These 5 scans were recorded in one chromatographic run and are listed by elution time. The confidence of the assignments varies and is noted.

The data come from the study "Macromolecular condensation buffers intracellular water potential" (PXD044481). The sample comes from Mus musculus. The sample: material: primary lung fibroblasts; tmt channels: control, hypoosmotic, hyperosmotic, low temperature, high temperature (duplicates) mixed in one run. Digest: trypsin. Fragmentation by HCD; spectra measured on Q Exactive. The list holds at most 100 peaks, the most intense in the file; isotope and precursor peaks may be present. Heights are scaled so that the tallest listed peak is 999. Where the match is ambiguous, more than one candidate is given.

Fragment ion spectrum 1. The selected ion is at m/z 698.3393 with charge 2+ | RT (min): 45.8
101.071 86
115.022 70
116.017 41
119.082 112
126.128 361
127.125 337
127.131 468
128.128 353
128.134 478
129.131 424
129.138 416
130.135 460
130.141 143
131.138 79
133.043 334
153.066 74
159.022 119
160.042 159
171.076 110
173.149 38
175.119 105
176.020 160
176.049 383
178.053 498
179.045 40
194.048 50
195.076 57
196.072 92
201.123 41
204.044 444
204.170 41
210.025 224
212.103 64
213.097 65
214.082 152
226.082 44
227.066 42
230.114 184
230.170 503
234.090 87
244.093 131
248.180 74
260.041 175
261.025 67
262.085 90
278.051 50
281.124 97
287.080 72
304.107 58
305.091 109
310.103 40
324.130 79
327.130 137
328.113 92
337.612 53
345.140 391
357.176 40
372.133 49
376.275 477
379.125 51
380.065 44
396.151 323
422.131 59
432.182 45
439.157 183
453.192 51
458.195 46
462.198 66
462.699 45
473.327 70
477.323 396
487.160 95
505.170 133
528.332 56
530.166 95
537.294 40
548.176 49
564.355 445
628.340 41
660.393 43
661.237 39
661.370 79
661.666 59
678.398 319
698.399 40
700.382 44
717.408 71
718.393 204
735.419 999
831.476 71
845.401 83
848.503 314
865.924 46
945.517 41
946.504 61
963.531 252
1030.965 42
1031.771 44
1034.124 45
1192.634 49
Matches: no confident match

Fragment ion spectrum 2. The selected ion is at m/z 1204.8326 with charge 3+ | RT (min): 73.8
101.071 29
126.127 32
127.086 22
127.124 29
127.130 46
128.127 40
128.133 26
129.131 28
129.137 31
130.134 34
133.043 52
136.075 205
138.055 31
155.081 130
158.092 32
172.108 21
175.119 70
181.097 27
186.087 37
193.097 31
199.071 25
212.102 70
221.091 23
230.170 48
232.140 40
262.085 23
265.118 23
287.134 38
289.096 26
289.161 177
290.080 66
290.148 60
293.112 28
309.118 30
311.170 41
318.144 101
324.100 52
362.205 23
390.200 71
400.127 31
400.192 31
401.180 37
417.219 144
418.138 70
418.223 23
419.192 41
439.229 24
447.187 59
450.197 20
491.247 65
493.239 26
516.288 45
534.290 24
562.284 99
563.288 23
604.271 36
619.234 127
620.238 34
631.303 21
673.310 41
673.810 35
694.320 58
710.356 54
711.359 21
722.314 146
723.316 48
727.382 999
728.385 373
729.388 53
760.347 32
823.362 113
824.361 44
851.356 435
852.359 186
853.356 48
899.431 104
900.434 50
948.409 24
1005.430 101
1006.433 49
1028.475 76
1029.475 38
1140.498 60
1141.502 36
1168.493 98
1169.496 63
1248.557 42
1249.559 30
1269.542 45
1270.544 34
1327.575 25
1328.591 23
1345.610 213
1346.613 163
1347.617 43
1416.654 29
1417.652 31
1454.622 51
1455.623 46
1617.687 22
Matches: unassigned

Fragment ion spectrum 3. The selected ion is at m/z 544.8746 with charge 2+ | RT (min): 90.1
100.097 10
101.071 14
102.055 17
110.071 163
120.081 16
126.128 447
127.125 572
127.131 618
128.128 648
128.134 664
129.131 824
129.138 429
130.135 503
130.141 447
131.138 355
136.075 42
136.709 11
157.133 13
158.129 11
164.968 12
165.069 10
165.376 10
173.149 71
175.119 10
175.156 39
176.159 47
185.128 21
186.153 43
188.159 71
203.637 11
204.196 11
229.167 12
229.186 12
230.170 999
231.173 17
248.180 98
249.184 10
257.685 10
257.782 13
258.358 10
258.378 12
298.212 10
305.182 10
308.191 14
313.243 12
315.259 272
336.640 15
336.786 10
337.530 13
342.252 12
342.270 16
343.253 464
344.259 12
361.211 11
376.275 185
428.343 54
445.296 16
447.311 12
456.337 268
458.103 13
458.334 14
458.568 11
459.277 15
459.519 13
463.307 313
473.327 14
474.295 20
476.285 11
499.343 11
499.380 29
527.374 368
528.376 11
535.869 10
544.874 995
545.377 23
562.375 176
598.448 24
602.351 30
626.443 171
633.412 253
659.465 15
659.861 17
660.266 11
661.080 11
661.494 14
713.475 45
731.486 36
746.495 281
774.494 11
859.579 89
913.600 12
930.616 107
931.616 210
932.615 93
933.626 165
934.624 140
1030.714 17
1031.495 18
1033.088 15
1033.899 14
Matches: unidentified

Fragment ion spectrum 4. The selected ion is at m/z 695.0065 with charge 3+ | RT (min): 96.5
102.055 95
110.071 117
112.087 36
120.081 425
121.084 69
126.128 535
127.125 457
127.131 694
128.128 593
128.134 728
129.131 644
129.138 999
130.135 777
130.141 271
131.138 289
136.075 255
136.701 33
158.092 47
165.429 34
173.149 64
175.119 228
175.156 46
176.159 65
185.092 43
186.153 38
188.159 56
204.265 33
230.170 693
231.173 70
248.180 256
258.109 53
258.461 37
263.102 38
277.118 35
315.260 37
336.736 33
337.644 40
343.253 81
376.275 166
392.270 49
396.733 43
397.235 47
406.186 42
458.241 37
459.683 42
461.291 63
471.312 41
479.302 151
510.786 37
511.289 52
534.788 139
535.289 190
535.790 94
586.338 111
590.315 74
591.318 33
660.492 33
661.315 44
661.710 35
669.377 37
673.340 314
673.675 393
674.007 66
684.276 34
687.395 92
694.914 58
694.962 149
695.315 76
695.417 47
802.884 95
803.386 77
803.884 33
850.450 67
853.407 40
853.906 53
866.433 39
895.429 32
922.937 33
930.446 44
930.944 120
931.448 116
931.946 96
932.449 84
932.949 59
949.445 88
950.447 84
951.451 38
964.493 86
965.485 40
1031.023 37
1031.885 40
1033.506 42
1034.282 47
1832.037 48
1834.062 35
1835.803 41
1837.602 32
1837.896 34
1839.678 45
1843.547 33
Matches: unidentified

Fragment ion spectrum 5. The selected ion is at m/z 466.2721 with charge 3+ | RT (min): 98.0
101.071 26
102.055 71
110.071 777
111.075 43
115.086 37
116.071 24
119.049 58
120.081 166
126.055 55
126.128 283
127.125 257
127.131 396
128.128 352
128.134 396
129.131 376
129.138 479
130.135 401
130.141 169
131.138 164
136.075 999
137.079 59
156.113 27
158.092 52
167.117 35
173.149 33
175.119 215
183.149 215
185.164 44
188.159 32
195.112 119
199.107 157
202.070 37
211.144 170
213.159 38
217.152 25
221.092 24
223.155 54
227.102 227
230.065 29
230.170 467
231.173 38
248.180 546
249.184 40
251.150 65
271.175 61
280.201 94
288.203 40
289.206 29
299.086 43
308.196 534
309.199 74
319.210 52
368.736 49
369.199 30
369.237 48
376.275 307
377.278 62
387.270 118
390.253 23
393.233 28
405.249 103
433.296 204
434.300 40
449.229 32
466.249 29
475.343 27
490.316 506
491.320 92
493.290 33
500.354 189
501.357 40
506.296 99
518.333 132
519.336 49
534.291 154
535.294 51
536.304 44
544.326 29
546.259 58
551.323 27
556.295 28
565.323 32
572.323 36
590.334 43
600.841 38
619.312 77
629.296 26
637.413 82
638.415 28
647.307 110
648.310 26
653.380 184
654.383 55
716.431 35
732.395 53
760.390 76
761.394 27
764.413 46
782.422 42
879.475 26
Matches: {"(ac)-QRLRGEDLVIR": "65%"}
Fragment ions: 101.07 = Imm-Q | 102.06 = Imm-E | 126.13 = tag reporter | 127.13 = tag reporter | 127.13 = tag reporter | 128.13 = tag reporter | 128.13 = tag reporter | 129.13 = tag reporter | 129.14 = tag reporter | 130.14 = tag reporter | 130.14 = tag reporter | 131.14 = tag reporter | 158.09 = y1-17 | 175.12 = y1 | 271.18 = y2-17 | 288.20 = y2 | 308.20 = y5^2 | 387.27 = y3 | 449.23 = b7^2 | 500.35 = y4 | 501.36 = y4+i | 653.38 = b5 | 654.38 = b5+i | 764.41 = b6-18 | 782.42 = b6